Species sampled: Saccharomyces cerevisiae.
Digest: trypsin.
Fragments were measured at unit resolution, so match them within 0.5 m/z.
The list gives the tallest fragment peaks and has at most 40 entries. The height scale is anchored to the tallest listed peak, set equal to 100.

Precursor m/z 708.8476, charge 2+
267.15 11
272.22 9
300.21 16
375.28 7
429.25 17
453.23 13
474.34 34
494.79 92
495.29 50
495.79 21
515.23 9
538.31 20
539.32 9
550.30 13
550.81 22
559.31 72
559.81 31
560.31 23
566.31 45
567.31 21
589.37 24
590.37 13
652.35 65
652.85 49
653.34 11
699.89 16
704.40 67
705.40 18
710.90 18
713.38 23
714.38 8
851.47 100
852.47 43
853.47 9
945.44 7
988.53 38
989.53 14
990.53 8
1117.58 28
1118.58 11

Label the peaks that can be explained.
375.28 y3, 474.34 y4, 589.37 y5, 704.40 y6, 851.47 y7, 988.53 y8, 494.79 y8^2, 1117.58 y9, 559.31 y9^2, 652.35 y10^2, 300.21 b2, 429.25 b3, 566.31 b4, 713.38 b5, 550.30 y9-18^2, 272.22 a2, 538.31 a4, 699.89 prec-18^2, 567.31 b4 M+1, 590.37 y5 M+1, 705.40 y6 M+1, 714.38 b5 M+1, 852.47 y7 M+1, 989.53 y8 M+1, 1118.58 y9 M+1

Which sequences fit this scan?
LWEHFDDVVTR
Match probability: 99%